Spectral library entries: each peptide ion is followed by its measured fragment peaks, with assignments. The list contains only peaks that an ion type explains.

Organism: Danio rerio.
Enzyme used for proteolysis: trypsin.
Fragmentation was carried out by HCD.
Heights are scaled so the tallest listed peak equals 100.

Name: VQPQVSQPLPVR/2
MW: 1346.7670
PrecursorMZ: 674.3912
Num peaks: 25
175.119 9 y1
198.124 6 QP-CO internal
200.140 4 a2
211.108 12 b2-NH3
226.119 38 QP internal
228.135 21 b2
325.188 15 b3
354.214 4 y3-NH3
371.241 9 y3
412.220 3 PQVS internal
503.298 4 y9-H2O^2
540.279 5 PQVSQ internal
552.315 9 b5
560.829 29 y10^2
581.378 32 y5
615.852 4 y11-H2O^2
692.413 2 y6-NH3
709.437 6 y6
796.469 41 y7
895.538 38 y8
1006.572 3 y9-NH3
1023.597 11 y9
1103.626 3 y10-NH3
1120.650 100 y10
1231.684 2 y11-NH3
Probability: 0.99

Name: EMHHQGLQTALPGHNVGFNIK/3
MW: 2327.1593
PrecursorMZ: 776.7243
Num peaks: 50
260.197 6 y2
266.126 4 HQ internal
292.141 5 PGH internal
374.240 4 y3
380.139 7 b3-H2O
398.150 17 b3
406.185 7 PGHN internal
464.754 17 y8^2
472.215 10 b8-H2O^2
481.220 18 b8^2
493.269 4 y9^2
505.255 9 PGHNV internal
507.214 5 a4
517.198 4 b4-H2O
522.739 48 b9-H2O^2
531.744 21 b9^2
533.282 4 y10-NH3^2
535.209 8 b4
541.792 48 y10^2
558.257 24 b10-H2O^2
562.273 4 PGHNVG internal
567.263 16 b10^2
578.331 16 y5
598.334 5 y11^2
645.258 4 b5-H2O
663.268 9 b5
677.401 10 y6
720.290 5 b6
771.059 4 precursor-NH3^3
791.443 19 y7
805.378 4 a7
815.362 6 b7-H2O
833.373 13 b7
928.502 9 y8
961.431 8 b8
966.016 5 y18^2
985.524 13 y9
1026.480 5 b19-NH3^2
1034.992 4 b19^2
1044.471 5 b9-H2O
1065.554 11 y10-NH3
1082.577 100 y10
1115.507 11 b10-H2O
1133.518 16 b10
1195.661 9 y11
1218.607 4 a11
1228.591 6 b11-H2O
1246.603 22 b11
1266.698 4 y12
1367.746 4 y13
Probability: 0.90